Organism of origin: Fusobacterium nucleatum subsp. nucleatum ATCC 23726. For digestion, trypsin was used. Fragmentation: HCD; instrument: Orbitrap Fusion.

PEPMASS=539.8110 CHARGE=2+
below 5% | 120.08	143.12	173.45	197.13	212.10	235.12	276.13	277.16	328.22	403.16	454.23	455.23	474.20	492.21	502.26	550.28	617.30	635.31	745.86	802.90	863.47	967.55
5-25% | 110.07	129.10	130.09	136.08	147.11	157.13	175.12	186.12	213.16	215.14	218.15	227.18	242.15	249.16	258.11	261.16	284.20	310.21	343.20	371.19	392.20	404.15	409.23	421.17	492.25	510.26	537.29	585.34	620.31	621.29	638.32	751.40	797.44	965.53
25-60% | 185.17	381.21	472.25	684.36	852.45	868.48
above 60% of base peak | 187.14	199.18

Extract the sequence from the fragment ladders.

Precursor at m/z 539.8110 and 2+, hence neutral mass 1077.607 Da.

In the y series, reading runs from the C-terminus and begins at water plus a proton (19.018):
y1 147.11: +128.09 = K
y2 218.15: +71.04 = A
y3 381.21: +163.06 = Y
y4 510.26: +129.05 = E
y5 638.32: +128.06 = Q
y6 751.40: +113.08 = L/I
y7 852.45: +101.05 = T
y8 965.53: +113.08 = L/I
Step from the final y ion to the whole peptide (MH+): 113.08 = L/I

We read the b series from the N-terminus, starting from a proton (1.007):
b2 227.18: +226.17 = maybe L/I + L/I
b3 328.22: +101.04 = T

For the matched peptide, IITIQEYAK, the calculated mass is 1077.607 Da. Caveat: nothing in these steps tells L from I.

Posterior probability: 99%
Fragment matches: a2 at 199.18, internal-IT-CO at 187.14, y7 at 852.45, y3 at 381.21, internal-QE at 258.11, y5 at 638.32, b2 at 227.18, internal-IT at 215.14, y4 at 510.26, immonium Y at 136.08, y5-NH3 at 621.29, y6 at 751.40, internal-TIQ at 343.20, y1 at 147.11, y1-H2O at 129.10, y2 at 218.15, internal-QEY at 421.17, y5-H2O at 620.31, y8 at 965.53, b3-H2O at 310.21, y4-H2O at 492.25, internal-IQE at 371.19, internal-IQ at 242.15, y1-NH3 at 130.09, b3 at 328.22, internal-QEYA at 492.21, internal-IT-H2O at 197.13, internal-QEY-H2O at 403.16